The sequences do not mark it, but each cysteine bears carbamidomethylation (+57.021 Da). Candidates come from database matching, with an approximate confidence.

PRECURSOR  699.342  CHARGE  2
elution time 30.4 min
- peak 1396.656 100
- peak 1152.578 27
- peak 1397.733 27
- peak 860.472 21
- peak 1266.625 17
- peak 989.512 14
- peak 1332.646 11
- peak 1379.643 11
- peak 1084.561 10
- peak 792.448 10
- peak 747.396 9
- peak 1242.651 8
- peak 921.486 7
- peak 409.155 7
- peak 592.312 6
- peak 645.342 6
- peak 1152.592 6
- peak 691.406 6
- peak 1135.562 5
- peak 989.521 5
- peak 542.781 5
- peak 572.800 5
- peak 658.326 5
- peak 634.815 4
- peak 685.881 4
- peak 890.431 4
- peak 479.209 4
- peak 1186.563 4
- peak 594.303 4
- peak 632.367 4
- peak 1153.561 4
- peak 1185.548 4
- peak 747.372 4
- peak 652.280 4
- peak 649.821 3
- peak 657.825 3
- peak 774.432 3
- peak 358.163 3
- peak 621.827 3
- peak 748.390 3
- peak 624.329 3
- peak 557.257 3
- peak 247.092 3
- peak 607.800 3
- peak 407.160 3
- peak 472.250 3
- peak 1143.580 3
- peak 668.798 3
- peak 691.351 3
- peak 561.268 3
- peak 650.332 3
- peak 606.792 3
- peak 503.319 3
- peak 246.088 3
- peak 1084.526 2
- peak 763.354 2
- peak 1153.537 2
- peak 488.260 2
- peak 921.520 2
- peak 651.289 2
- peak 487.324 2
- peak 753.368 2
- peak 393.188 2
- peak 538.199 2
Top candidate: MNYQ[Deamidated]LDEIDKK, probability 99%
Mods: deamidation on Q4
Elemental formula: C60H96N14O22S
Theoretical neutral mass: 1396.6544 Da
Bond coverage: 7 of 10
Stretches of unproven order: I8-K11
Assignments:
- peak 1396.656 100 "none"
- peak 1152.578 27 "y(9)"
- peak 1397.733 27 "none"
- peak 860.472 21 "y(7)"
- peak 1266.625 17 "y(10)"
- peak 989.512 14 "y(8)"
- peak 1332.646 11 "none"
- peak 1379.643 11 "none"
- peak 1084.561 10 "none"
- peak 792.448 10 "none"
- peak 747.396 9 "y(6)"
- peak 1242.651 8 "none"
- peak 921.486 7 "none"
- peak 409.155 7 "b(3)"
- peak 592.312 6 "none"
- peak 645.342 6 "none"
- peak 1152.592 6 "none"
- peak 691.406 6 "none"
- peak 1135.562 5 "y(9)-NH3"
- peak 989.521 5 "none"
- peak 542.781 5 "none"
- peak 572.800 5 "none"
- peak 658.326 5 "none"
- peak 634.815 4 "none"
- peak 685.881 4 "none"
- peak 890.431 4 "none"
- peak 479.209 4 "none"
- peak 1186.563 4 "none"
- peak 594.303 4 "none"
- peak 632.367 4 "y(5)"
- peak 1153.561 4 "none"
- peak 1185.548 4 "none"
- peak 747.372 4 "none"
- peak 652.280 4 "none"
- peak 649.821 3 "none"
- peak 657.825 3 "none"
- peak 774.432 3 "none"
- peak 358.163 3 "int Q[Deamidated]LD"
- peak 621.827 3 "none"
- peak 748.390 3 "none"
- peak 624.329 3 "none"
- peak 557.257 3 "none"
- peak 247.092 3 "none"
- peak 607.800 3 "none"
- peak 407.160 3 "int NYQ[Deamidated]"
- peak 472.250 3 "none"
- peak 1143.580 3 "none"
- peak 668.798 3 "none"
- peak 691.351 3 "none"
- peak 561.268 3 "none"
- peak 650.332 3 "none"
- peak 606.792 3 "none"
- peak 503.319 3 "y(4)"
- peak 246.088 3 "b(2)"
- peak 1084.526 2 "none"
- peak 763.354 2 "none"
- peak 1153.537 2 "none"
- peak 488.260 2 "none"
- peak 921.520 2 "none"
- peak 651.289 2 "b(5)"
- peak 487.324 2 "none"
- peak 753.368 2 "none"
- peak 393.188 2 "none"
- peak 538.199 2 "b(4)"

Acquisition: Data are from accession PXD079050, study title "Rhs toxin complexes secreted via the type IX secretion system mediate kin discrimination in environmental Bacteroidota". Sample: Chryseobacterium nematophagum. Sample conditions: material: culture supernatant (secreted proteins); genotype: wild type; time: overnight culture; extract: TCA precipitation. Digestion enzyme: trypsin. Recorded on timsTOF HT.